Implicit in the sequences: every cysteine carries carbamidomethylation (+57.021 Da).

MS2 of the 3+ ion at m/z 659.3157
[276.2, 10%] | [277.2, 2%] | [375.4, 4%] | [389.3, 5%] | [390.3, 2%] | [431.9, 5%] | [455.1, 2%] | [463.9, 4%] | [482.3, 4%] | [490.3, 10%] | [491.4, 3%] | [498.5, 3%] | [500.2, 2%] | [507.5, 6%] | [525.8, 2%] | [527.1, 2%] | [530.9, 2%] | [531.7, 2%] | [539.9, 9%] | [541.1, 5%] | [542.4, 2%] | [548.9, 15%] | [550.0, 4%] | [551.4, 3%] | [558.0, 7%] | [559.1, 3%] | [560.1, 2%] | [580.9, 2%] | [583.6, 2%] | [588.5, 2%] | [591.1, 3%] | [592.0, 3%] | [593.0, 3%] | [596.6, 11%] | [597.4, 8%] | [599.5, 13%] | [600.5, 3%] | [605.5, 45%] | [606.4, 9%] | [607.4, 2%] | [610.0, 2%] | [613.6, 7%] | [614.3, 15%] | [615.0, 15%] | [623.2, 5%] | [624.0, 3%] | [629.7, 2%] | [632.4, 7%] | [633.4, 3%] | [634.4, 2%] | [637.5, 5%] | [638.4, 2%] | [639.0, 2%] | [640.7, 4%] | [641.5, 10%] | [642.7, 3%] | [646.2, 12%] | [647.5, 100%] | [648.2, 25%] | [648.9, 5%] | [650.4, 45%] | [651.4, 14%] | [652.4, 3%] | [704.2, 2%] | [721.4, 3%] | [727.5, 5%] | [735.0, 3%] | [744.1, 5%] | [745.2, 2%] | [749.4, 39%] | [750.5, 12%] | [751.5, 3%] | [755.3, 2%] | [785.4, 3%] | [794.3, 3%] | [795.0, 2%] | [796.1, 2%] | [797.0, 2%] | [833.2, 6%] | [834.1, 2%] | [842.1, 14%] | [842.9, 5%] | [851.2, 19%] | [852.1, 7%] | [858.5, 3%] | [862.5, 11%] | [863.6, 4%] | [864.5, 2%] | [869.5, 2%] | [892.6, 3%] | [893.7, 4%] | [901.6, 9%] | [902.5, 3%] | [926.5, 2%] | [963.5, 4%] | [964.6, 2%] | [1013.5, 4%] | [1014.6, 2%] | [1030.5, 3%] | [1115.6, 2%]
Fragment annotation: 276.2 is y2, 389.3 is y3, 490.3 is y4, 650.4 is y5, 749.4 is y6, 862.5 is y7, 963.5 is y8, 482.3 is y8^2, 525.8 is y9^2, 926.5 is b8, 1013.5 is b9, 614.3 is b11^2, 851.2 is b15^2, 901.6 is b16^2, 632.4 is y5-H2O, 548.9 is b10-H2O^2, 605.5 is b11-H2O^2, 842.1 is b15-H2O^2, 390.3 is y3 isotope, 491.4 is y4 isotope, 651.4 is y5 isotope, 750.5 is y6 isotope, 863.6 is y7 isotope, 964.6 is y8 isotope, 1014.6 is b9 isotope
Peptide: DLHNM[+15.9949]QNGSTLVCTLTR (prob. 98%)
Formula: C79H134N26O29S2
Calculated mass: 1974.9251 Da
Backbone bonds with an ion: 9 of 16
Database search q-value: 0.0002
Precursor neutral mass: 1974.925 Da
Order not shown by the fragments: D1-G8

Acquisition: Digestion of the proteins employed trypsin. Acquisition: CID on LTQ Orbitrap Elite. The fragment scans are low resolution (about ±0.5 m/z).